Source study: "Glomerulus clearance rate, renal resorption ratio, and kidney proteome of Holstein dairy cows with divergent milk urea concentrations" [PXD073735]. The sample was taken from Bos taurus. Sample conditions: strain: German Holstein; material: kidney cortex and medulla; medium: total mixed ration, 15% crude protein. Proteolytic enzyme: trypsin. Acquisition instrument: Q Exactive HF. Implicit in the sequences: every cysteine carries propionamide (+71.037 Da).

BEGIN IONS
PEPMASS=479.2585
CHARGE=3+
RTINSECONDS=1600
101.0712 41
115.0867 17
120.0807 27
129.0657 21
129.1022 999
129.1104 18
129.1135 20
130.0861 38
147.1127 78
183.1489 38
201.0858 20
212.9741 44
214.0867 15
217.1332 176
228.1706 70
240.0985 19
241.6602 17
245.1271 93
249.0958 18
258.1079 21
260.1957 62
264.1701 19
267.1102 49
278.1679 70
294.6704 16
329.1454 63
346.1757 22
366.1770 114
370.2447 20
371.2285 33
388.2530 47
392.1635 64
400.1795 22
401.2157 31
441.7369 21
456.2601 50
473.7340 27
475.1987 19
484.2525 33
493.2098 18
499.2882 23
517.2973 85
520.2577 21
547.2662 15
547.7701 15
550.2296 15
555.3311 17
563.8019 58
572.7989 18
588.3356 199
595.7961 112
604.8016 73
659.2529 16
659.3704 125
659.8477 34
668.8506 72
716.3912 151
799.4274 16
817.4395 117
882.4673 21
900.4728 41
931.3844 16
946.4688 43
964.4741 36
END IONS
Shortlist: {"VKPFM[Oxidation]TGAAEQIK": "firm"}
Mods: oxidation on M5
Calculated monoisotopic mass: 1434.7541 Da
Error: -0.3 ppm
Intensity explained: 73%
Cleavages seen: 11 of 12
Protein: Translationally-controlled tumor protein (TPT1, Q5E984)
Location: 111-123
Taxon: Bos taurus
Residues the ladder does not order: P3-F4
Explained peaks: 101.0712 immonium Q, 120.0807 immonium F, 129.1022 y1-H2O, 130.0861 y1-NH3, 147.1127 y1, 228.1706 b2, 260.1957 y2, 294.6704 y5++, 329.1454 int(AEQ), 370.2447 y3-H2O, 371.2285 y3-NH3, 388.2530 y3, 392.1635 int(PFM[Oxidation]), 400.1795 int(AAEQ), 473.7340 y9-H2O++, 493.2098 int(PFM[Oxidation]T), 499.2882 y4-H2O, 517.2973 y4, 520.2577 int(KPFM[Oxidation]), 547.2662 y10-H2O++, 547.7701 y10-H2O++ isotope, 550.2296 int(PFM[Oxidation]TG), 555.3311 b5-CH4SO, 572.7989 y11-CH4SO++, 588.3356 y5, 595.7961 y11-H2O++, 604.8016 y11++, 659.3704 y6, 659.8477 y12-H2O++, 668.8506 y12++, 716.3912 y7, 799.4274 y8-H2O, 817.4395 y8, 900.4728 y9-CH4SO, 946.4688 y9-H2O, 964.4741 y9